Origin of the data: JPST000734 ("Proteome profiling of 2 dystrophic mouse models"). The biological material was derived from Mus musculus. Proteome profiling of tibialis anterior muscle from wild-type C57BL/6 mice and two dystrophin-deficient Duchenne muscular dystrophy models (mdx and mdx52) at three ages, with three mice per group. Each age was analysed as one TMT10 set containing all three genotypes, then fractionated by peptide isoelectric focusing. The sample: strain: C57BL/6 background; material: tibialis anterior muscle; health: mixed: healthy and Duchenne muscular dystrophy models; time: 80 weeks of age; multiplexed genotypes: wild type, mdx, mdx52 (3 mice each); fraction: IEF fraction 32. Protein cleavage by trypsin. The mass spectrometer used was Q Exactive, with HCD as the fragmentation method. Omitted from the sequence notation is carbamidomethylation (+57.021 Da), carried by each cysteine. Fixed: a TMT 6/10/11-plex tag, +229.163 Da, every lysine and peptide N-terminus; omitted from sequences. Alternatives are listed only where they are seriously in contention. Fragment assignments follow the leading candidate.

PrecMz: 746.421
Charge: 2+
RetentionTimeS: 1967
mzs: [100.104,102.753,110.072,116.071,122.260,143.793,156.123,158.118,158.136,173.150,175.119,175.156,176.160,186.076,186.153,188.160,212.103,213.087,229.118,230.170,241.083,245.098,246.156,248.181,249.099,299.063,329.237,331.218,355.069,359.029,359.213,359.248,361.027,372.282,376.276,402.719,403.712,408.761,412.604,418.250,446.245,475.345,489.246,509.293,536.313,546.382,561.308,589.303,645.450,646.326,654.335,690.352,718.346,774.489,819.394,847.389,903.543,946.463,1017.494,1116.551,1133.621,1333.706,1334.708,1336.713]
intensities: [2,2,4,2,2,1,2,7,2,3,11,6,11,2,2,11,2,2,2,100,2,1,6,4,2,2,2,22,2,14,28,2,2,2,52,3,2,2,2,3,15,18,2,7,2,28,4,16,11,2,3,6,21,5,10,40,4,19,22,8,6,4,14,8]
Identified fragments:
mz,ion
376.28,y1 +K
475.35,y2 +V
546.38,y3 +A
645.45,y4 +V
774.49,y5 +E
903.54,y6 +E
1133.62,y8 +SE(me)
359.21,b1 +E
446.25,b2 +S
589.30,b3 +E(me)
718.35,b4 +E
847.39,b5 +E
946.46,b6 +V
1017.49,b7 +A
359.25,y1-NH3
331.22,a1
418.25,a2
561.31,a3
690.35,a4
819.39,a5
229.12,internal EV
230.17,tag ion
Peptide: ESE(me)EEVAVK - very likely, 90%
Chemical formula: C59[13C]8H112N12[15N]2O23 | Source protein: Histidine-rich calcium-binding protein (Hrc, Q9WVE4) | Species: Mus musculus | Measured neutral mass: 1490.827 Da | Residues whose order the peaks leave open: none